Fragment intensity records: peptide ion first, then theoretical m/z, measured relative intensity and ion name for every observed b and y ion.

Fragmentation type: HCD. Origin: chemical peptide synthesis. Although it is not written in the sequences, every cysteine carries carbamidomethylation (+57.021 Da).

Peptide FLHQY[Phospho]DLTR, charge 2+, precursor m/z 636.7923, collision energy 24
175.119   300 <y1>
261.160   200 <b2>
276.167   200 <y2>
389.251   600 <y3>
398.219   1300 <b3>
504.278   100 <y4>
506.716   10000 <y7++>
526.277   300 <b4>
563.258   1000 <y8++>
747.307   700 <y5>
769.307   100 <b5>
875.366   1400 <y6>
884.334   400 <b6>
997.418   200 <b7>
1012.425   700 <y7>
1098.466   100 <b8>

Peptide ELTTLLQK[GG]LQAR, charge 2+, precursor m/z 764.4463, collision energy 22
175.119   2200 <y1>
243.134   800 <b2>
246.156   3501 <y2>
344.182   900 <b3>
374.215   4500 <y3>
445.229   1000 <b4>
485.793   300 <y7++>
487.299   3799 <y4>
542.335   400 <y8++>
558.313   3201 <b5>
592.859   1899 <y9++>
643.383   6699 <y10++>
671.397   2800 <b6>
699.925   800 <y11++>
729.437   5098 <y5>
799.456   1899 <b7>
857.495   8599 <y6>
970.579   10000 <y7>
1041.594   2500 <b8>
1083.663   2200 <y8>
1154.678   2900 <b9>
1184.711   1600 <y9>
1282.737   2200 <b10>
1285.759   900 <y10>
1353.774   1600 <b11>

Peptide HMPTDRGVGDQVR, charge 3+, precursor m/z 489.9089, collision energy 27
175.119   100 <y1>
269.107   2200 <b2>
402.246   400 <y3>
443.746   300 <y8++>
533.740   100 <b10++>
600.310   10000 <y11++>
665.830   1899 <y12++>

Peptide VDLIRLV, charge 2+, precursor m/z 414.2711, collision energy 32
118.086   300 <y1>
215.103   1801 <b2>
231.170   200 <y2>
307.223   100 <y5++>
328.187   200 <b3>
387.271   1700 <y3>
500.355   3701 <y4>
597.372   300 <b5>
613.440   8501 <y5>
710.456   600 <b6>
728.466   10000 <y6>

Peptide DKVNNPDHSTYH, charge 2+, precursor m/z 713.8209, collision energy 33
156.077   10000 <y1>
244.129   2700 <b2>
319.140   1801 <y2>
343.198   2100 <b3>
420.188   600 <y3>
457.241   1100 <b4>
507.220   1300 <y4>
542.726   500 <y9++>
571.283   900 <b5>
592.260   1200 <y10++>
644.279   2400 <y5>
656.307   1400 <y11++>
668.336   400 <b6>
759.306   500 <y6>
783.363   800 <b7>
856.358   4399 <y7>
920.422   700 <b8>
970.401   1100 <y8>
1084.444   2500 <y9>
1108.502   500 <b10>
1183.513   1000 <y10>
1271.565   1200 <b11>

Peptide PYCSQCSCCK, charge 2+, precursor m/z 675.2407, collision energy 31
147.113   1700 <y1>
261.123   4800 <b2>
307.143   2700 <y2>
421.154   2600 <b3>
467.174   1801 <y3>
508.186   300 <b4>
545.183   1899 <y8++>
554.206   2400 <y4>
626.714   1100 <y9++>
636.245   300 <b5>
714.237   1400 <y5>
796.275   400 <b6>
842.295   800 <y6>
929.327   5601 <y7>
1089.358   10000 <y8>
1252.421   4399 <y9>

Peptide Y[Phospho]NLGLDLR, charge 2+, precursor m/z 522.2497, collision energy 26
175.119   800 <y1>
288.203   3101 <y2>
343.713   200 <y6++>
358.080   7002 <b2>
400.735   100 <y7++>
403.230   3000 <y3>
471.164   2500 <b3>
516.314   1899 <y4>
528.185   600 <b4>
573.336   10000 <y5>
641.269   300 <b5>
686.420   5000 <y6>
756.296   100 <b6>
800.462   500 <y7>

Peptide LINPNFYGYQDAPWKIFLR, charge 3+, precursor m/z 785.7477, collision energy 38
175.119   3301 <y1>
227.175   7100 <b2>
288.203   1200 <y2>
341.218   1899 <b3>
431.769   300 <y6++>
435.271   4700 <y3>
438.271   200 <b4>
480.295   2300 <y7++>
515.813   1300 <y8++>
548.355   4500 <y4>
573.327   200 <y9++>
637.356   700 <y10++>
676.450   3501 <y5>
718.888   700 <y11++>
747.399   2400 <y12++>
828.930   1200 <y13++>
862.530   2100 <y6>
902.464   700 <y14++>
959.583   10000 <y7>
1008.012   500 <y16++>
1030.620   6699 <y8>
1145.647   3601 <y9>
1273.705   2400 <y10>
1436.769   900 <y11>
1493.790   2900 <y12>
1656.853   800 <y13>
1803.922   200 <y14>

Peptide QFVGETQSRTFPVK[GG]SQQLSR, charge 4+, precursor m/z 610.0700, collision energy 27
175.119   800 <y1>
262.151   1200 <y2>
276.134   1500 <b2>
359.696   600 <y6++>
375.235   1300 <y3>
480.765   2200 <y7++>
503.294   2000 <y4>
549.969   300 <y13+++>
578.825   5098 <y9++>
592.655   500 <y14+++>
626.338   3000 <y15+++>
631.352   2300 <y5>
669.352   2400 <y16+++>
688.359   10000 <y17+++>
718.384   7798 <y6>
721.382   4099 <y18+++>
739.375   2800 <b13++>
770.405   400 <y19+++>
824.450   1200 <y13++>
888.479   800 <y14++>
939.003   1400 <y15++>
960.522   1700 <y7>
1032.035   900 <y17++>
1156.643   600 <y9>

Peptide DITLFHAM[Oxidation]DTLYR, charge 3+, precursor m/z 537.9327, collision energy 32
175.119   1801 <y1>
229.118   4900 <b2>
330.166   1200 <b3>
338.182   900 <y2>
451.266   800 <y3>
511.740   9800 <y8++>
552.314   3101 <y4>
585.274   7100 <y9++>
641.816   2300 <y10++>
667.341   1600 <y5>
692.340   10000 <y11++>
814.376   1600 <y6>
885.413   4299 <y7>
1022.472   1500 <y8>
1169.541   800 <y9>